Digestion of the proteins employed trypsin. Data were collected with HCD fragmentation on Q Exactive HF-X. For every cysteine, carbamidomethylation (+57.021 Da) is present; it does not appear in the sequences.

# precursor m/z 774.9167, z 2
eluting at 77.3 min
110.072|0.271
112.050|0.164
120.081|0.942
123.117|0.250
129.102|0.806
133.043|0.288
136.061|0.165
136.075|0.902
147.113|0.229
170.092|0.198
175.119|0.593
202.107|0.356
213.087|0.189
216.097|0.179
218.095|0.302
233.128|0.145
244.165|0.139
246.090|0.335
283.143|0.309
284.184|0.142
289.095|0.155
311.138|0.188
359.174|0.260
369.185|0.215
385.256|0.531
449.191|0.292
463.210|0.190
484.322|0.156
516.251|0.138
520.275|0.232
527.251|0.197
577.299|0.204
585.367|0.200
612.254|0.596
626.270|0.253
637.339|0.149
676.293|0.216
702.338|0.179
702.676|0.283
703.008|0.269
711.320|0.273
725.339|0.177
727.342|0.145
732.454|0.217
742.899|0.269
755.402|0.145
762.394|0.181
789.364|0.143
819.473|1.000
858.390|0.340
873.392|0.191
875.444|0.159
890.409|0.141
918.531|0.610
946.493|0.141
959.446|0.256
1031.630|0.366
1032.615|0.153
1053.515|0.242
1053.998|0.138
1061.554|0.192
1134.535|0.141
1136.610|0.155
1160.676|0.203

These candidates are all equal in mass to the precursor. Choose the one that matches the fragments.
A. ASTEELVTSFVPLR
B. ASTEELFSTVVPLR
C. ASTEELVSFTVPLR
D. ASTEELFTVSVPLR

C: ASTEELVSFTVPLR. b and y ion matches: 7 for A, 6 for B, 9 for C and 6 for D.

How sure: 0.99
Interpreted peaks:
ion	m/z
imm(F)	120.08
y1+	175.12
y3+	385.26
y4+	484.32
y5+	585.37
y6+	732.45
y7+	819.47
y8+	918.53
y9+	1031.63
y10+	1160.68